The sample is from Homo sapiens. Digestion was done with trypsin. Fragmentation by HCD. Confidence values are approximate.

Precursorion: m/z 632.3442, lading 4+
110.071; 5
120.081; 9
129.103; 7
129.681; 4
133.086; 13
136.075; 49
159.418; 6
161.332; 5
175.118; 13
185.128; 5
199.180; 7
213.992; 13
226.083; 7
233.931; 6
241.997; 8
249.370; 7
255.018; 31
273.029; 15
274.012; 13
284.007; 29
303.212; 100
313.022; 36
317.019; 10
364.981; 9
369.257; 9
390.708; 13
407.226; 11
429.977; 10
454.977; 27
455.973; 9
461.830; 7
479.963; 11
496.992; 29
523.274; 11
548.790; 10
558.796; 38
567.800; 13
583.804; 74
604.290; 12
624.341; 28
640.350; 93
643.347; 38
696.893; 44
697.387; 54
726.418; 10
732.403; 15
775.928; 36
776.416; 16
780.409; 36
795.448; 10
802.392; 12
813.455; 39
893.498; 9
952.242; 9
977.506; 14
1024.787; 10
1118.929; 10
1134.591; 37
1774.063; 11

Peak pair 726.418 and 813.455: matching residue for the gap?
The distance between the peaks is 87.037, which fits the residue mass of serine (S), 87.032.

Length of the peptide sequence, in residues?
Length: 23 residues.

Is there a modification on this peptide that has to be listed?
Nope.

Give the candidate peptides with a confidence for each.
LVRPPYSYSALIAMAIHGAPDKR (prob. 0.99)

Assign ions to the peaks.
m/z 110.071: immonium H
m/z 136.075: immonium Y
m/z 175.118: y1
m/z 185.128: internal-AL
m/z 303.212: y2
m/z 369.257: b3
m/z 390.708: y7^2
m/z 407.226: b7^2
m/z 523.274: b9-H2O^2
m/z 558.796: b10-H2O^2
m/z 567.800: b10^2
m/z 583.804: y11^2
m/z 624.341: b11^2
m/z 640.350: y12^2
m/z 643.347: y6
m/z 696.893: y13^2
m/z 726.418: b6
m/z 732.403: y14^2
m/z 775.928: y15^2
m/z 780.409: y7
m/z 795.448: b7-H2O
m/z 813.455: b7
m/z 893.498: y8
m/z 1134.591: b10

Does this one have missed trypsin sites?
1 skipped, after K22.

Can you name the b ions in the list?
b3, b6, b7, b10 and b11.

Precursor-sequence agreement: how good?
Compared with the calculated m/z (632.3467), the error amounts to -3.9 ppm.

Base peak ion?
m/z 303.212 is due to y2, that is, the last 2 residues (KR), charge 1+.